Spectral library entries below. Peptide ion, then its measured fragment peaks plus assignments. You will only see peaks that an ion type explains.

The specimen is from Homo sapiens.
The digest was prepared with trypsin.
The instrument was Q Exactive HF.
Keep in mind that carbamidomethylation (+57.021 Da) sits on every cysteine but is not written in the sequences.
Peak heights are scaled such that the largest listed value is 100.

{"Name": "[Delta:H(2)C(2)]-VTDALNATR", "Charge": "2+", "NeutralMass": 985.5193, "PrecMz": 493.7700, "mz_array": [760.396,199.144,645.370,461.245,574.330,175.119,227.139,342.165,209.129,413.202,861.439,259.141,276.167,743.362,444.221,330.178,324.154,158.092,112.087,300.153], "intensity_array": [100,72,39,28,24,23,21,18,13,12,6,5,5,4,4,4,4,3,3,3], "annotation": ["y7","a2","y6","y4","y5","y1","b2","b3","b2-H2O","b4","y8","y2-NH3","y2","y7-NH3","y4-NH3","y3-NH3","b3-H2O","y1-NH3","imm. R-NH3","DAL internal"]}
Posterior probability: 90%